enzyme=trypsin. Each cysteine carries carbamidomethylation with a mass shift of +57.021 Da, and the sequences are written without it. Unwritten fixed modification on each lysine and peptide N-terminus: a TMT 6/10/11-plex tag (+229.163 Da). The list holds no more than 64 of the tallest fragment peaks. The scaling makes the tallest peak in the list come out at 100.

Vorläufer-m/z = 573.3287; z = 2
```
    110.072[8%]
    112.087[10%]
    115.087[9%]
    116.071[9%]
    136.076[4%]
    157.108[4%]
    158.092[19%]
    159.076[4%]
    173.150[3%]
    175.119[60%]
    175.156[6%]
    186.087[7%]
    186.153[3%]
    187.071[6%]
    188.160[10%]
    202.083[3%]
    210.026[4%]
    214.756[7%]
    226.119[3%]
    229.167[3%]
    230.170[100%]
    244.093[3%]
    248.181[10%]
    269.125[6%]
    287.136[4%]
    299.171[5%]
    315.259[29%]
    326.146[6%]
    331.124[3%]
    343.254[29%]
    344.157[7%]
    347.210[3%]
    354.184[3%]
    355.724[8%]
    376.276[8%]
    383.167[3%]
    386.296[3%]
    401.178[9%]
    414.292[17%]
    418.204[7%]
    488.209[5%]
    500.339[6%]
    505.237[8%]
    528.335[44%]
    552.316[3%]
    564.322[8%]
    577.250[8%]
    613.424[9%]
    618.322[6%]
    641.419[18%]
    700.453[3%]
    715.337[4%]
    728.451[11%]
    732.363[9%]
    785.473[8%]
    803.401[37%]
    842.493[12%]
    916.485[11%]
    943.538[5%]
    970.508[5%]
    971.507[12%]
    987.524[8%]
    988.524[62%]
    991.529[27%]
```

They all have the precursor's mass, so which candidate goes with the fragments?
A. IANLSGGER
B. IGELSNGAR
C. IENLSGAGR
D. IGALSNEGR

The peptide is IANLSGGER (A). Count the b and y ions that match: 13 for A, 3 for B, 3 for C and 4 for D.

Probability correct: 99%
Matched peaks: 112.087 R-NH3 immonium, 157.108 y1-H2O, 158.092 y1-NH3, 159.076 int(GE-CO), 175.119 y1, 186.087 int(AN), 187.071 int(GE), 202.083 int(SGG), 230.170 cleaved tag, 244.093 int(GGE), 287.136 y2-NH3, 299.171 int(ANL), 315.259 a1, 331.124 int(SGGE), 343.254 b1, 344.157 y3-NH3, 386.296 a2, 401.178 y4-NH3, 414.292 b2, 418.204 y4, 488.209 y5-NH3, 500.339 a3, 505.237 y5, 528.335 b3, 564.322 prec-H2O++, 613.424 a4, 618.322 y6, 641.419 b4, 700.453 a5, 715.337 y7-NH3, 728.451 b5, 732.363 y7, 785.473 b6, 803.401 y8, 842.493 b7